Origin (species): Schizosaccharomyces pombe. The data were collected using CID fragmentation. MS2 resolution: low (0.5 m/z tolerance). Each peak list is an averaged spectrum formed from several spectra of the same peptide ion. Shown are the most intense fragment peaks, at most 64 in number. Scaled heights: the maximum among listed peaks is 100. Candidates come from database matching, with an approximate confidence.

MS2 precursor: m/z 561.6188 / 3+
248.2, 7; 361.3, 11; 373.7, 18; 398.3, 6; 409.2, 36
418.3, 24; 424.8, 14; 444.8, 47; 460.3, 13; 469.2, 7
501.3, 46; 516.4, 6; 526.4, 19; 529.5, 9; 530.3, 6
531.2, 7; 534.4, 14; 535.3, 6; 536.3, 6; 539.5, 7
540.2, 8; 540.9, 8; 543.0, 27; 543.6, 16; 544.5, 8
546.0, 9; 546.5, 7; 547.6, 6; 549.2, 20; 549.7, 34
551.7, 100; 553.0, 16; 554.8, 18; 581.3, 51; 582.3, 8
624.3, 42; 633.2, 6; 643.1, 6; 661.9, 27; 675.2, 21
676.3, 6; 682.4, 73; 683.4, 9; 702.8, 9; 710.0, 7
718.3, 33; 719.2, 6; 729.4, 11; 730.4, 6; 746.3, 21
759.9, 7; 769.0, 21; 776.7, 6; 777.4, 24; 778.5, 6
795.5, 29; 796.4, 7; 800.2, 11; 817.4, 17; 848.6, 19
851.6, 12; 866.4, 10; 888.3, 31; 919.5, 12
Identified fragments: 248.2 y2 +TK; 361.3 y3 +I; 418.3 y4 +G; 581.3 y5 +Y; 682.4 y6 +T; 795.5 y7 +L; 398.3 y7++; 866.4 y8 +A; 469.2 y9++ +A; 540.2 y11++ +AA; 675.2 b6; 746.3 b7 +A; 817.4 b8 +A; 409.2 b8++; 888.3 b9 +A; 444.8 b9++; 501.3 b10++ +L; 551.7 b11++ +T; 633.2 b12++ +Y; 661.9 b13++ +G; 718.3 b14++ +I; 769.0 b15++ +T; 424.8 y8-H2O++; 919.5 y9-H2O; 460.3 y9-H2O++; 543.0 b11-H2O++; 624.3 b12-H2O++; 759.9 b15-H2O++; 582.3 y5 isotope; 676.3 b6 isotope; 683.4 y6 isotope; 796.4 y7 isotope
Top hit: LM[Oxidation]NDNAAAALTYGITK (confidence 99%)
Mods: oxidation on M2
Calculated mass: 1681.8345 Da
Intensity explained: 68%
Species: Schizosaccharomyces pombe